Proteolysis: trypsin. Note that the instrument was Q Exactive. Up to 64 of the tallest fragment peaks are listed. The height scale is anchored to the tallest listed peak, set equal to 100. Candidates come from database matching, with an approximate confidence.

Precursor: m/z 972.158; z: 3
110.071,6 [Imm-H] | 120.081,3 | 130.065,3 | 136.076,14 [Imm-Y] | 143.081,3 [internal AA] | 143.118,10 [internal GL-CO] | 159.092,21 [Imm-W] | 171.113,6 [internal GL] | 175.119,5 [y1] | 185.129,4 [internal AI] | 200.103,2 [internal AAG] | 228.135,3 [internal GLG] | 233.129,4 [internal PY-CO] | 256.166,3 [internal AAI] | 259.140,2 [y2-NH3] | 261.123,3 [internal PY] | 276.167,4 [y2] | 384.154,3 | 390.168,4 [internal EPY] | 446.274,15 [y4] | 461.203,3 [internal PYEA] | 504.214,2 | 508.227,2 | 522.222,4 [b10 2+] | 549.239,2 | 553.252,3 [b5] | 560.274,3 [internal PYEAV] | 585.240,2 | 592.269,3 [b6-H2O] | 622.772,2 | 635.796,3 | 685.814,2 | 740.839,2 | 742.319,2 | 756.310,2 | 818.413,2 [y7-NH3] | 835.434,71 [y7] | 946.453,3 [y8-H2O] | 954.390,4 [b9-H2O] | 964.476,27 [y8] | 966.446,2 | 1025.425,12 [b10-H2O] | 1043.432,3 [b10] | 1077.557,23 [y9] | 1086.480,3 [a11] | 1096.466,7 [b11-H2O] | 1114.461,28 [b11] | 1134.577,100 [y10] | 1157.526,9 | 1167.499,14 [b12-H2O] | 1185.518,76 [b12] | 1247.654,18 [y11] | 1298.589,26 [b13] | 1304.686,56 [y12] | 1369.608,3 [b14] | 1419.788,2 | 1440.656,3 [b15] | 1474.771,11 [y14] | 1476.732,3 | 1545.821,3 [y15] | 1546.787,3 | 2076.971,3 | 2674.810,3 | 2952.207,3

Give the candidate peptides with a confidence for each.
{"WTHGAGC[Carbamidomethyl]TTAAAIAAGLGIGLEPYEAVTR": "98%"}

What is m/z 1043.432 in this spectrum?
Assignment for m/z 1043.432: b10, i.e. the first 10 residues (WTHGAGCTTA), charge 1+.

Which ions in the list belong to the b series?
b5, b10, b11, b12, b13, b14 and b15.

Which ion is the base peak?
m/z 1134.577 is due to y10, that is, the last 10 residues (GLEPYEAVTR), charge 1+.

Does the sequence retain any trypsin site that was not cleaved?
No site was missed.